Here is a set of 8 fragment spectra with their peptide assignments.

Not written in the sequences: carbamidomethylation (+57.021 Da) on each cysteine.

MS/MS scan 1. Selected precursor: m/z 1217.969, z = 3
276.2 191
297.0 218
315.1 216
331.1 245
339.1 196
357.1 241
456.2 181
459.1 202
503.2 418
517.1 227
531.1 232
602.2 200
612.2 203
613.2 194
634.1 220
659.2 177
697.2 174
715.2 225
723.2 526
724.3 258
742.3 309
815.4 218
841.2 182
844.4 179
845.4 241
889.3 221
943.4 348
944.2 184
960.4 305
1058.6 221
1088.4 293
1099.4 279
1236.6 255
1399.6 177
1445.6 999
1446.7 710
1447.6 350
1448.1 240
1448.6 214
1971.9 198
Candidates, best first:
1. VSLNSEQVSQFQNYQIDLIPIFKDDQVGVLSK - good, 90%
Matched intensity: 45% | Cleavages seen: 7 of 31 | Neutral mass: 3650.885 Da
Fragment annotation: {"503.2": "y(5)", "602.2": "y(6) or a(6)", "612.2": "b(6)-H2O", "634.1": "y(17)+++", "723.2": "y(13)++", "845.4": "y(8)", "943.4": "y(9)-NH3", "944.2": "y(9)-NH3 isotope", "960.4": "y(9)", "1088.4": "y(10)", "1445.6": "y(13)", "1446.7": "y(13) isotope", "1448.1": "y(25)++"}

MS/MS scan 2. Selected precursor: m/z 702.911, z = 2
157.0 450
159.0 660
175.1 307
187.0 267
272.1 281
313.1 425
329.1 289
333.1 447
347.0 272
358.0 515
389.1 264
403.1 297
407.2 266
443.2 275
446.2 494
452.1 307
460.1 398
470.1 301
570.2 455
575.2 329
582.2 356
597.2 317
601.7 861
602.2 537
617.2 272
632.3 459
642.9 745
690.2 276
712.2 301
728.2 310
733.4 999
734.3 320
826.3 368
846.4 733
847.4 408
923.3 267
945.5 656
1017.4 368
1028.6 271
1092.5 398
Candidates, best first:
1. IAQM(ox)VITSVLSVK - firm, 99%
Matched intensity: 39% | Cleavages seen: 7 of 12 | Neutral mass: 1403.807 Da
Fragment annotation: {"157.0": "a(2)", "313.1": "b(3)", "333.1": "y(3)", "443.2": "b(4)-NH3", "446.2": "y(4)", "460.1": "b(4)", "632.3": "y(6)", "733.4": "y(7)", "734.3": "y(7) isotope", "846.4": "y(8)", "847.4": "y(8) isotope", "945.5": "y(9)", "1092.5": "y(10)"}

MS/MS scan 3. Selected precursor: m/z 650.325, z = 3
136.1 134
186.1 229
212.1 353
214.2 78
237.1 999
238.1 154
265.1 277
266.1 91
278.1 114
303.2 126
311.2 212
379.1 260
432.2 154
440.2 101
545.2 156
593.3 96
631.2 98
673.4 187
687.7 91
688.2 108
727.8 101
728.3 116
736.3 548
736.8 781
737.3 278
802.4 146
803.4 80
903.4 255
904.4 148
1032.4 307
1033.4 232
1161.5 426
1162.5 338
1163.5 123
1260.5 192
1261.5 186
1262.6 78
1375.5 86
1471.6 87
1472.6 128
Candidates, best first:
1. TYNVPNVEETEKIEGAR - firm, 99%
Matched intensity: 67% | Cleavages seen: 13 of 16 | Neutral mass: 1947.953 Da
Fragment annotation: {"136.1": "imm(Y)", "237.1": "a(2)", "265.1": "b(2)", "303.2": "y(3)", "379.1": "b(3)", "432.2": "y(4)", "545.2": "y(5)", "631.2": "y(11)++", "673.4": "y(6)", "688.2": "y(12)++", "727.8": "y(13)-NH3++ or y(13)-H2O++", "736.8": "y(13)++", "802.4": "y(7)", "803.4": "y(7) isotope", "903.4": "y(8)", "904.4": "y(8) isotope", "1032.4": "y(9)", "1033.4": "y(9) isotope", "1161.5": "y(10)", "1162.5": "y(10) isotope", "1260.5": "y(11)", "1261.5": "y(11) isotope", "1471.6": "y(13)"}

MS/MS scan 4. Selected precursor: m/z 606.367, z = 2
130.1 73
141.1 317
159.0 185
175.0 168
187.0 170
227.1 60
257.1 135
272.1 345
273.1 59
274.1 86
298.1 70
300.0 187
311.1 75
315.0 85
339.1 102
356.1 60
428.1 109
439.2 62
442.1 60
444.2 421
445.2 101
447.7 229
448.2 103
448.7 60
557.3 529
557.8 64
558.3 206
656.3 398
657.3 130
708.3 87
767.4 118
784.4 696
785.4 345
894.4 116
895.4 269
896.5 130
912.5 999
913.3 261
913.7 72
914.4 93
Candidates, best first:
1. LWQQVLGLVR - firm, 99%
Matched intensity: 73% | Cleavages seen: 7 of 9 | Neutral mass: 1210.719 Da
Fragment annotation: {"159.0": "imm(W)", "175.0": "y(1)", "257.1": "y(2)-NH3", "272.1": "a(2)", "274.1": "y(2)", "300.0": "b(2)", "428.1": "b(3)", "444.2": "y(4)", "445.2": "y(4) isotope", "557.3": "y(5)", "656.3": "y(6)", "657.3": "y(6) isotope", "767.4": "y(7)-NH3", "784.4": "y(7)", "785.4": "y(7) isotope", "894.4": "y(8)-H2O", "895.4": "y(8)-NH3", "896.5": "y(8)-NH3 isotope", "912.5": "y(8)", "913.3": "y(8) isotope"}

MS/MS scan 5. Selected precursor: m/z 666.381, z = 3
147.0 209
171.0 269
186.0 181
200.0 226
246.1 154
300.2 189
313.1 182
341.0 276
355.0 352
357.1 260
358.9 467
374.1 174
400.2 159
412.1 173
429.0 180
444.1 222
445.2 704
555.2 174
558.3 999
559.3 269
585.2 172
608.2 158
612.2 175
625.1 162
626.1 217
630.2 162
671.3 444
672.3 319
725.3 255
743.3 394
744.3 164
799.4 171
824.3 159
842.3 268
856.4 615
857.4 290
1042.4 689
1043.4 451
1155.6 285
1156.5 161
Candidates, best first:
1. VASGLDSLVLGEGQILAQVK - firm, 99%
Matched intensity: 68% | Cleavages seen: 13 of 19 | Neutral mass: 1996.121 Da
Fragment annotation: {"147.0": "y(1)", "171.0": "b(2)", "246.1": "y(2)", "357.1": "y(3)-NH3", "374.1": "y(3)", "400.2": "a(5) or y(7)++", "445.2": "y(4)", "558.3": "y(5)", "559.3": "y(5) isotope", "612.2": "b(7)-H2O", "630.2": "b(7)", "671.3": "y(6)", "725.3": "b(8)-H2O", "743.3": "b(8)", "744.3": "b(8) isotope", "799.4": "y(7)", "824.3": "b(9)-H2O", "842.3": "b(9) or y(16)++", "856.4": "y(8)", "857.4": "y(8) isotope", "1042.4": "y(10)", "1043.4": "y(10) isotope", "1155.6": "y(11)", "1156.5": "y(11) isotope"}

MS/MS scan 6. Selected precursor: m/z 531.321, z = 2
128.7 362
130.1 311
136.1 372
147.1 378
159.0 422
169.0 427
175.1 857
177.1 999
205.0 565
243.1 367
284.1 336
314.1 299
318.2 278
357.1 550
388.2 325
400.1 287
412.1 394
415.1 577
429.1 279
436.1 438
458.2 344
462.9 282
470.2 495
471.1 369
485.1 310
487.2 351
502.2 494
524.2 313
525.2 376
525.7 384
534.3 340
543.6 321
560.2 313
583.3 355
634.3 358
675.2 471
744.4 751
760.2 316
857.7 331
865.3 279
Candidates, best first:
1. GFLELNIKK - firm, 99%
Matched intensity: 29% | Cleavages seen: 5 of 8 | Neutral mass: 1060.627 Da
Fragment annotation: {"147.1": "y(1)", "177.1": "a(2)", "205.0": "b(2)", "318.2": "b(3)", "388.2": "y(3)", "429.1": "b(4)-H2O or y(7)++", "502.2": "y(4)", "560.2": "b(5)", "744.4": "y(6)", "857.7": "y(7)"}

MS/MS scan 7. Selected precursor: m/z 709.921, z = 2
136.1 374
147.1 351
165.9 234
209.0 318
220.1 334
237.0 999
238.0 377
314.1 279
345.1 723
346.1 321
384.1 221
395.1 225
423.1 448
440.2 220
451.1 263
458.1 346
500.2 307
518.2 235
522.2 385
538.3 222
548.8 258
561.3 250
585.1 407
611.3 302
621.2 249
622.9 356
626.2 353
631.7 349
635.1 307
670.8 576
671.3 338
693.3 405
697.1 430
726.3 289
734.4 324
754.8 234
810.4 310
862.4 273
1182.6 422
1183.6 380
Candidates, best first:
1. VHADVVIQVLPTK - firm, 99%
Matched intensity: 40% | Cleavages seen: 9 of 12 | Neutral mass: 1417.827 Da
Fragment annotation: {"147.1": "y(1)", "209.0": "a(2)", "237.0": "b(2)", "345.1": "y(3)", "395.1": "a(4)", "423.1": "b(4)", "440.2": "y(4)-H2O or y(8)-H2O++", "458.1": "y(4)", "522.2": "b(5)", "621.2": "b(6)", "734.4": "b(7)", "862.4": "b(8)", "1182.6": "y(11)", "1183.6": "y(11) isotope"}

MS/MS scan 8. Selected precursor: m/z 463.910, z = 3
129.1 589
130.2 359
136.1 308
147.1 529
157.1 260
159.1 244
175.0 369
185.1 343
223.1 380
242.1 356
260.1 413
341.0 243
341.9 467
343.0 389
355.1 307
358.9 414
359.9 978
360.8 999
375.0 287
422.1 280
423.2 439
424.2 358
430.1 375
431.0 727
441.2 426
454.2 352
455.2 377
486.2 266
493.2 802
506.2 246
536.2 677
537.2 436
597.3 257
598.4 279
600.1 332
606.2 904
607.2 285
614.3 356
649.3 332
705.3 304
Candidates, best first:
1. GVNTAELVLACSR - firm, 99%
Matched intensity: 22% | Cleavages seen: 6 of 12 | Neutral mass: 1388.708 Da
Fragment annotation: {"129.1": "a(2)", "157.1": "b(2)", "175.0": "y(1)", "422.1": "y(3)", "493.2": "y(4)", "606.2": "y(5)", "607.2": "y(5) isotope", "705.3": "y(6)"}

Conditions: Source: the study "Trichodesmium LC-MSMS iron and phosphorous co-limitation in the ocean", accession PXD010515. Species: Trichodesmium erythraeum IMS101. Experimental condition: strain: IMS101. Digestion protease: trypsin. The experiment used Orbitrap Fusion as its mass spectrometer. Fragment tolerance: 0.5 m/z.